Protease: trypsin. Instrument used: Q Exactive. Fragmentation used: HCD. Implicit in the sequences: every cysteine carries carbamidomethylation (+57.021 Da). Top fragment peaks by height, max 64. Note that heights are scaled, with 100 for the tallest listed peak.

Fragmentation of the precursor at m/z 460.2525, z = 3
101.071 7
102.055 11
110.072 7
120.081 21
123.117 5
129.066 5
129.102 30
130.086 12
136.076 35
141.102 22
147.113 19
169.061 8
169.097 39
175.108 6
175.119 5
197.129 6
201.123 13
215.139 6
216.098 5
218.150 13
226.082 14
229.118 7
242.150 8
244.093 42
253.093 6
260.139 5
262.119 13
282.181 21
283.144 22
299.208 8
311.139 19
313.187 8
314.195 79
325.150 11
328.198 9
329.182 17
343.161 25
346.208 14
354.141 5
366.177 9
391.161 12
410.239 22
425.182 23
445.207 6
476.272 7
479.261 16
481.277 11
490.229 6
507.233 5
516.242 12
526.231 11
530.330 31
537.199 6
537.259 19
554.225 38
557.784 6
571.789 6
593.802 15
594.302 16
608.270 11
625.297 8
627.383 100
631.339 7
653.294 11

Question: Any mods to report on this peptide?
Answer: No reportable modification.

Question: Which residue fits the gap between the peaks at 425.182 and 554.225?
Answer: The interval measures 129.043 and matches glutamate (E), residue mass 129.043.

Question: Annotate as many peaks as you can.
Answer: 101.071 is imm Q | 102.055 is imm E | 120.081 is imm F | 129.102 is y1-H2O | 130.086 is y1-NH3 | 136.076 is imm Y | 141.102 is int PA-CO | 147.113 is y1 | 169.097 is int PA | 197.129 is int VP | 201.123 is y2-NH3 | 216.098 is int NE-CO | 218.150 is y2 | 226.082 is int NE-H2O | 229.118 is int EV | 242.150 is int LQ | 244.093 is int NE | 262.119 is int FN | 282.181 is int PAL | 283.144 is a2 | 311.139 is b2 | 313.187 is int ALQ | 314.195 is y6²⁺ | 325.150 is int NEV-H2O | 328.198 is y3-H2O | 329.182 is y3-NH3 | 343.161 is int NEV | 346.208 is y3 | 391.161 is int FNE | 410.239 is int PALQ | 425.182 is b3 | 481.277 is int PALQA | 490.229 is int FNEV | 526.231 is a4 | 530.330 is y5 | 537.199 is b4-NH3 | 554.225 is b4 | 625.297 is a5 | 627.383 is y6 | 653.294 is b5

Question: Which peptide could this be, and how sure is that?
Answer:
* YFNEVVPALQAK (99%)

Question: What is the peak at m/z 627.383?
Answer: m/z 627.383 is due to y6, that is, the last 6 residues (PALQAK), charge 1+.